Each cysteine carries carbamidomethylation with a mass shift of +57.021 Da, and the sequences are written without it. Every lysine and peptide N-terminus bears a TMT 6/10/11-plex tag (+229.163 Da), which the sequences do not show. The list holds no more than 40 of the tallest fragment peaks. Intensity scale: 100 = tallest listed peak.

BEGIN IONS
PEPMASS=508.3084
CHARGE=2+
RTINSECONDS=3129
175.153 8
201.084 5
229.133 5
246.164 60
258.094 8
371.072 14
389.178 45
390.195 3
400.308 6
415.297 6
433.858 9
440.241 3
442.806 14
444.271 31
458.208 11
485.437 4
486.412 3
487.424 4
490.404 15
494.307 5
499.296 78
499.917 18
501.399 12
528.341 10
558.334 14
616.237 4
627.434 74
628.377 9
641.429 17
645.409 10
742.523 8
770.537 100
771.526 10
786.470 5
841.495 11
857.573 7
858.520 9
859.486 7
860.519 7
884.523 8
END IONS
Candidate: GQLLEAR
Conf.: 0.99
Other contenders: none
Modified residues: only the fixed ones
Monoisotopic mass: 1014.6025 Da
Precursor error: -0.2 ppm
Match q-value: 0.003
Taxon: Mus musculus
Neutral mass: 1014.602 Da
Order taken from the database: G1-L3
Ion assignments: 499.296 = parent-H2O^2+; 246.164 = y2; 641.429 = b4; 841.495 = b6; 528.341 = b3; 229.133 = y2-NH3

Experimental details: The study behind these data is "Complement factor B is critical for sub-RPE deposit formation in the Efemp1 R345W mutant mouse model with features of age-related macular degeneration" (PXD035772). Material from Mus musculus was analysed. Enzymatic digestion was performed using trypsin. Note that the data were acquired on Orbitrap Fusion Lumos with CID fragmentation.